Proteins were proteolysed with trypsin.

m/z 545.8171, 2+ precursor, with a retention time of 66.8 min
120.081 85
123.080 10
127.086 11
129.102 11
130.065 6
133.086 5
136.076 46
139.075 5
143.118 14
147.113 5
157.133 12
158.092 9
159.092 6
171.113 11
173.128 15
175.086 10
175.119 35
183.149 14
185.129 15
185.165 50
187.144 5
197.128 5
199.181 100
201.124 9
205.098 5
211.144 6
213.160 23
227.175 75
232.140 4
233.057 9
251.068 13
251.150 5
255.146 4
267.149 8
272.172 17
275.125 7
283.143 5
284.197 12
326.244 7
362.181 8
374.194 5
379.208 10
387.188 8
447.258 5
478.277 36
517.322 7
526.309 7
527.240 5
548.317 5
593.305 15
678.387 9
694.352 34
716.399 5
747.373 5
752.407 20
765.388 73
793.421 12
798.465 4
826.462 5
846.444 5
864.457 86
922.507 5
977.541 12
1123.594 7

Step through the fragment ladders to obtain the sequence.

Converting the precursor at m/z 545.8171 (2+) to neutral mass gives 1089.620 Da.

y ions in order from the C-terminus, measured from water plus a proton (19.018):
y1 175.119: +156.101 = R
y2 232.140: +57.021 = G
y3 379.208: +147.068 = F
y4 478.277: +99.069 = V
y5 593.305: +115.028 = D
y6 694.352: +101.047 = T
y7 765.388: +71.036 = A
y8 864.457: +99.069 = V
y9 977.541: +113.084 = L/I
Remaining mass between the last y ion and MH+: 113.09 = L/I

b series, N-terminal end first, starting from the mass of a proton (1.007):
b2 227.175: +226.168 = a mass that would fit L/I + L/I
b3 326.244: +99.069 = V

With a calculated mass of 1089.618 Da, ILVATDVFGR is the matched peptide. The steps do not tell L from I, so the letters chosen there are not shown by the ladders.

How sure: very strong, 99%
Peak labels:
ion	m/z
y(1)	175.119
y(2)	232.140
y(3)	379.208
y(4)	478.277
y(5)	593.305
y(6)	694.352
y(7)	765.388
y(8)	864.457
y(9)	977.541
b(2)	227.175
b(3)	326.244
y(1)-17	158.092
y(3)-17	362.181
y(7)-18	747.373
y(7)-18^2	374.194
y(8)-18	846.444
a(2)	199.181
internal VA-28	143.118
internal VA	171.113
internal LV-28	185.165
internal FG	205.098
internal LV	213.160
internal LVA	284.197
internal VATD	387.188
immonium F	120.081